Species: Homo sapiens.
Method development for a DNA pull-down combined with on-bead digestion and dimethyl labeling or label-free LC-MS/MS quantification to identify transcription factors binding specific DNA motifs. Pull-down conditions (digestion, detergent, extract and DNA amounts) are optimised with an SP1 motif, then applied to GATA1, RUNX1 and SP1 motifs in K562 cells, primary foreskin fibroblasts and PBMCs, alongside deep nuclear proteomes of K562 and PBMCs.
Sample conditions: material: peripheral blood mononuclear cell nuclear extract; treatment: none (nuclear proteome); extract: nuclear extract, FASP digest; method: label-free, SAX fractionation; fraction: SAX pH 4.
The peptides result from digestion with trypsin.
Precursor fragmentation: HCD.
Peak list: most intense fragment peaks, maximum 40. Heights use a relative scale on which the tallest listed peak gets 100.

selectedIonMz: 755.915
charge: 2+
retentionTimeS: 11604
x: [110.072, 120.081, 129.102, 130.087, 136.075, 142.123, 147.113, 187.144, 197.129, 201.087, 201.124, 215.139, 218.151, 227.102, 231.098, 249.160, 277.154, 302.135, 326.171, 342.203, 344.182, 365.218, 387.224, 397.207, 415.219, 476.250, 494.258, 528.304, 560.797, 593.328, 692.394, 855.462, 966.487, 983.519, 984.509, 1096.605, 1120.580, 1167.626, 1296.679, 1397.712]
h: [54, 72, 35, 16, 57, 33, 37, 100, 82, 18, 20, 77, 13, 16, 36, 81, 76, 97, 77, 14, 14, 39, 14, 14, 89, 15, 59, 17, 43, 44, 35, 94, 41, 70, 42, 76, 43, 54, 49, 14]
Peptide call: ITEAIQYVVEFAK [toss-up, 50%]; else LTEAIQYVVEFAK [toss-up, 50%]
The I/L forms fit the peaks equally well.
Measured neutral mass: 1509.815 Da
Annotated peaks (top candidate): 120.081: imm(F), 129.102: y1-H2O, 130.087: y1-NH3, 136.075: imm(Y), 147.113: y1, 187.144: a2, 197.129: b2-H2O, 201.087: internal EA, 201.124: y2-NH3, 215.139: b2, 218.151: y2, 231.098: internal TE, 302.135: internal TEA, 326.171: b3-H2O, 344.182: b3, 365.218: y3, 387.224: a4, 397.207: b4-H2O, 415.219: b4, 476.250: y4-H2O, 494.258: y4, 528.304: b5, 593.328: y5, 692.394: y6, 855.462: y7, 966.487: y8-NH3, 983.519: y8, 1096.605: y9, 1167.626: y10, 1296.679: y11, 1397.712: y12